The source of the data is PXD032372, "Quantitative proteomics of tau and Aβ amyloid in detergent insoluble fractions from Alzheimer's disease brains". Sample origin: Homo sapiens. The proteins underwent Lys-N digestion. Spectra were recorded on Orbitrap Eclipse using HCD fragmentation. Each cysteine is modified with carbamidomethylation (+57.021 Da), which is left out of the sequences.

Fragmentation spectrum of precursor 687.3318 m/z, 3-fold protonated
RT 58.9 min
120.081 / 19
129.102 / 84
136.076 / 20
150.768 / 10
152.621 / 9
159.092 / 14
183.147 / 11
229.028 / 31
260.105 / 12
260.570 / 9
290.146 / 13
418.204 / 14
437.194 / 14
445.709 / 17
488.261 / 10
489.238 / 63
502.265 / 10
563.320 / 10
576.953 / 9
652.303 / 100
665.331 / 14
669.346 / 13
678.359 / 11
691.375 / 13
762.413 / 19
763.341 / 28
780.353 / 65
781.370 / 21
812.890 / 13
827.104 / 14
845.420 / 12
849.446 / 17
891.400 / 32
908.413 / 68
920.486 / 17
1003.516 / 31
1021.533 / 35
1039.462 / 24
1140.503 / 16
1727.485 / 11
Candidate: KTFVSQASATMQQYAQRD
Conf.: confident
Competing matches: none
Calculated mass: 2058.9793 Da
Error: -2.8 ppm
Share of listed intensity explained: 69%
Protein's organism: Homo sapiens
Peak labels: 290.146 y2, 418.204 y3, 489.238 y4, 652.303 y5, 780.353 y6, 908.413 y7, 1039.462 y8, 1140.503 y9, 563.320 b5, 691.375 b6, 762.413 b7, 849.446 b8, 920.486 b9, 1021.533 b10, 763.341 y6-NH3, 891.400 y7-NH3, 445.709 y7-H2O^2, 1003.516 b10-H2O, 502.265 b10-H2O^2, 812.890 b15-H2O^2, 260.105 internal-MQ, 120.081 imm. F, 136.076 imm. Y